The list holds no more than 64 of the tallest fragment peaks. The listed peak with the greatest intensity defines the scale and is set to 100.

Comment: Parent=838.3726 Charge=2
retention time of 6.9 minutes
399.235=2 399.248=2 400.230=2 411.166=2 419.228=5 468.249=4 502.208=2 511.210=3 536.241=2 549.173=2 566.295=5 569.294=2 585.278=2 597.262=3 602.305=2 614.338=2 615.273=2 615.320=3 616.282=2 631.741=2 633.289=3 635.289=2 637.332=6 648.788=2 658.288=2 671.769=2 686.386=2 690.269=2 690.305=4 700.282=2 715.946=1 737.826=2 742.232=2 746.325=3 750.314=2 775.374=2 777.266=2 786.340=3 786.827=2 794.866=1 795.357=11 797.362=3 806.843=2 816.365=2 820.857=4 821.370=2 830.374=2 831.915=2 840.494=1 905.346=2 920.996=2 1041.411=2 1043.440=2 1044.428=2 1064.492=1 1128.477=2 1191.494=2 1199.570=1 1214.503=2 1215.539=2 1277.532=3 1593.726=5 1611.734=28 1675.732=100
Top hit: SPLTSM[Oxidation]GM[Oxidation]SDAFSQGK
Posterior probability: 99%
PTMs: oxidation on M6 and oxidation on M8 | Cleavages seen: 8 of 15
Peak labels: 419.228 is y4 | 468.249 is b5-H2O | 566.295 is y5 | 569.294 is b6-CH4SO | 615.273 is b6-H2O | 633.289 is b6 | 637.332 is y6 | 690.305 is b7 | 737.826 is y14-NH3++ | 746.325 is y14++ | 786.340 is y15-NH3++ | 794.866 is y15++ | 821.370 is y8-H2O | 1043.440 is y10 | 1277.532 is y12 | 1675.732 is precursor

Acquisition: Digest: trypsin.